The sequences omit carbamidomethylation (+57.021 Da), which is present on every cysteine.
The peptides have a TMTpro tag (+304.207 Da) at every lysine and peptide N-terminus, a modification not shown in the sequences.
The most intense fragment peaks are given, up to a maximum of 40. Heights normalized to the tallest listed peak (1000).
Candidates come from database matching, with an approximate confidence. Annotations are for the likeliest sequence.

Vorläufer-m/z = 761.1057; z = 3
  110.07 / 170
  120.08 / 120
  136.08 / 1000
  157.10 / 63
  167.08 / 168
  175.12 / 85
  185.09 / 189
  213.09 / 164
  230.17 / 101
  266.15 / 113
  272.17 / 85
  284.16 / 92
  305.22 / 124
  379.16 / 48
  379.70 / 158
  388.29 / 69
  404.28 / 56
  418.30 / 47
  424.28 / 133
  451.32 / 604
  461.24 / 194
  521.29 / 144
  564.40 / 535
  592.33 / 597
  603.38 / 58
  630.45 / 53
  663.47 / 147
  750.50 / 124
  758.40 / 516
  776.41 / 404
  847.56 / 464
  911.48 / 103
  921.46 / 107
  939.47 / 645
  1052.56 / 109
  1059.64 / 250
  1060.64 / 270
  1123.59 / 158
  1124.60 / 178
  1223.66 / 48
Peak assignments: 451.32 -> y1, 564.40 -> y2, 663.47 -> y3, 750.50 -> y4, 847.56 -> y5, 424.28 -> y5^2, 1059.64 -> y7, 521.29 -> b2, 592.33 -> b3, 776.41 -> b5, 939.47 -> b6, 1052.56 -> b7, 1123.59 -> b8, 758.40 -> b5-H2O, 921.46 -> b6-H2O, 911.48 -> a6, 157.10 -> internal-PS-CO, 167.08 -> internal-PS-H2O, 185.09 -> internal-PS, 213.09 -> internal-PD, 266.15 -> internal-PSV-H2O, 284.16 -> internal-PSV, 461.24 -> internal-PSYI, 136.08 -> imm. Y, 305.22 -> tag ion, 1060.64 -> y7+i, 1124.60 -> b8+i
Potential peptides:
  SEAPSYIAVPDPSVLK - 99%
Elemental formula: C92[13C]14H171N19[15N]4O31
Matched intensity: 87%
Taxon: Homo sapiens
Precursor neutral mass: 2280.295 Da
Order taken from the database: S1-E2, P4-S5, P10-D11

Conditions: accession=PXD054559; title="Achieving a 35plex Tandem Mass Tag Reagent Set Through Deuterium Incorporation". The sample material stems from Homo sapiens. The digesting enzyme was trypsin. Fragmentation technique: HCD.